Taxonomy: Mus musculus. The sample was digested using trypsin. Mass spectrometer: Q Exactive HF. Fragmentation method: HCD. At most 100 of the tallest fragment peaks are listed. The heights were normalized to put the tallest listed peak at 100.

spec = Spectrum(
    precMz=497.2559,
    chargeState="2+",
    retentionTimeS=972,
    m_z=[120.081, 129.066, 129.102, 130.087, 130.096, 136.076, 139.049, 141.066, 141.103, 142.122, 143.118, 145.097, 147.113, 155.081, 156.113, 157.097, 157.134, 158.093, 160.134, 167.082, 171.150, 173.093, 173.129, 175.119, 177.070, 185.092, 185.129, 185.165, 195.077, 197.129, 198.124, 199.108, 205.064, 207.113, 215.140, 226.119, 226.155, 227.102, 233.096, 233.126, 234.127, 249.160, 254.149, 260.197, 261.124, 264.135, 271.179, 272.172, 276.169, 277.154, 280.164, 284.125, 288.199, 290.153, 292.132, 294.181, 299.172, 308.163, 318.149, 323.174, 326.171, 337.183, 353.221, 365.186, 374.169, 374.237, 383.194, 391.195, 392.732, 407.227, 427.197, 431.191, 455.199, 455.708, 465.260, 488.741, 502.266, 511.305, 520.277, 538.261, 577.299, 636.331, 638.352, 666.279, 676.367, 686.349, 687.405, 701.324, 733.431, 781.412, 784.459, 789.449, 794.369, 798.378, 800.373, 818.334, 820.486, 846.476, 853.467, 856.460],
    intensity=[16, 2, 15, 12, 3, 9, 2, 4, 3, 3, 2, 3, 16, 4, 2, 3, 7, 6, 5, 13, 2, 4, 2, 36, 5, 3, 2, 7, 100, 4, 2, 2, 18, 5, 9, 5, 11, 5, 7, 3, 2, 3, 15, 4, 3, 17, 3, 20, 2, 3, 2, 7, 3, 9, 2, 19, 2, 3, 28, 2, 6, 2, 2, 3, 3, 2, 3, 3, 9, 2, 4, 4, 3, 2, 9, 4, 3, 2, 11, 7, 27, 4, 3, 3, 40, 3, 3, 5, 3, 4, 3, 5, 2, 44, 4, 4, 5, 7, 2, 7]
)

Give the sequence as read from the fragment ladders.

With m/z 497.2559 and charge 2+, the precursor has a neutral mass of 992.497 Da.

Reading from the C-terminal end, the y series starts at water plus a proton (19.018):
y1 147.113: +128.095 = K
y2 294.181: +147.068 = F
y4 520.277: +226.096 = possibly E + P
y5 577.299: +57.022 = G
y6 676.367: +99.068 = V
y7 789.449: +113.082 = L/I
y8 846.476: +57.027 = G
Step from the last y ion to MH+: 147.03 = M(+15.99)

b series, N-terminal residue first, counted from a proton (1.007):
b2 205.064: +204.057 = possibly C + T, or G + M(+15.99)
b3 318.149: +113.085 = L/I

Sequence with mass gaps: M[+15.9949]GLVG(226.096 Da)FK. L stands for leucine or isoleucine, which have the same mass.

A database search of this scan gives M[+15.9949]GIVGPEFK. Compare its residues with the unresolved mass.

- PE: calculated 226.095, observed 226.096
Whole peptide: calculated 992.500 Da, measured 992.497.

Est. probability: 99%
Matched peaks: y6 (676.367) | b3 (318.149) | y5 (577.299) | y2 (294.181) | b2 (205.064) | y1 (147.113) | immonium F (120.081) | y1-H2O (129.102) | b3-CH4SO (254.149) | y1-NH3 (130.087) | y4 (520.277) | a3 (290.153) | precursor-CH4SO^2 (465.260) | y8 (846.476) | GPE internal (284.125) | a2 (177.070) | y7 (789.449) | b2-CH4SO (141.066) | precursor-NH3^2 (488.741) | GPEF internal (431.191) | y4-H2O (502.266) | y2-NH3 (277.154) | PEF internal (374.169) | VGPE internal (383.194) | b4-CH4SO (353.221) | y2-H2O (276.169)